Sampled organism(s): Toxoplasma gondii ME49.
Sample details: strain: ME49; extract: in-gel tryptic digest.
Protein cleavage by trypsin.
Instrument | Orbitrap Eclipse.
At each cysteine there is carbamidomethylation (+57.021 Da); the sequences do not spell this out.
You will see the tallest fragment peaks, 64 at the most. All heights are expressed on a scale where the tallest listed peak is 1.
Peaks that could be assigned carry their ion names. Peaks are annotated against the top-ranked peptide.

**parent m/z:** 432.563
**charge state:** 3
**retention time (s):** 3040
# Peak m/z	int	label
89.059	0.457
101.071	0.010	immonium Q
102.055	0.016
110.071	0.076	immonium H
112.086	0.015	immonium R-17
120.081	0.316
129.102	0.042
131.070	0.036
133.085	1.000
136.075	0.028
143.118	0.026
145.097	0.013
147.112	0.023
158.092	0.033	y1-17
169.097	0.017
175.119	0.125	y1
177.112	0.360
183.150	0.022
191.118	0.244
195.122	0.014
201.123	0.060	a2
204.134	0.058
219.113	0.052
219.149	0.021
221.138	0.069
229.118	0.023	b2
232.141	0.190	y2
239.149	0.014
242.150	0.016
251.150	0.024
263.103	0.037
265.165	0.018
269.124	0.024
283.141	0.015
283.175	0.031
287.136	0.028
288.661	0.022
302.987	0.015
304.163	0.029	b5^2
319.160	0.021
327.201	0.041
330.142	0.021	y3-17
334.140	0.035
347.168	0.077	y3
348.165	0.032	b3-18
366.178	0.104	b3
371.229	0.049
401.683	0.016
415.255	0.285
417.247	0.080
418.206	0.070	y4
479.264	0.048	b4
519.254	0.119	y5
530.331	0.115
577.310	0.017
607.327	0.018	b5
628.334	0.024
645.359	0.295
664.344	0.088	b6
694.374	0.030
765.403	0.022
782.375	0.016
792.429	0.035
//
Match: DLHLQGLTADGR, near certain, 99%
Intensity explained: 22%; Cleavages seen: 10 of 11; Precursor neutral mass: 1294.667 Da; Residues the ladder does not order: D1-L2